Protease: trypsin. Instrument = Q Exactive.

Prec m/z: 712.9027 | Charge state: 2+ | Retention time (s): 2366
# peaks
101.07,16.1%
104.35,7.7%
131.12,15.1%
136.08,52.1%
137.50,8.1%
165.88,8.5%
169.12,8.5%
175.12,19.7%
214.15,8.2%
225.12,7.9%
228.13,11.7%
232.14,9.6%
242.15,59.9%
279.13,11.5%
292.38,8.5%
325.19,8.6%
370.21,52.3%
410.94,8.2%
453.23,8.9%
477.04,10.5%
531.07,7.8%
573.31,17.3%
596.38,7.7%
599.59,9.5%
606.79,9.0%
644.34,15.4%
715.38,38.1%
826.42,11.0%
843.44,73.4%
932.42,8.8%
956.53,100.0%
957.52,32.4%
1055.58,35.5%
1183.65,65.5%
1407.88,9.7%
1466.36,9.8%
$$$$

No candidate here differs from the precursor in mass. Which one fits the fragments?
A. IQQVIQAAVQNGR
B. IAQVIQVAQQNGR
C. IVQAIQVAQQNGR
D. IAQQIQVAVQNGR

The peptide is IQQVIQAAVQNGR (A). Looking at matched b and y ions, we get 11 for A, 2 for B, 2 for C and 4 for D.

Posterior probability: 99%
Peak annotations:
956.53,y9
843.44,y8
1183.65,y11
242.15,b2
370.21,b3
715.38,y7
1055.58,y10
175.12,y1
573.31,y5
101.07,immonium Q
644.34,y6
228.13,internal QV
826.42,y8-NH3
232.14,y2
214.15,a2
225.12,b2-NH3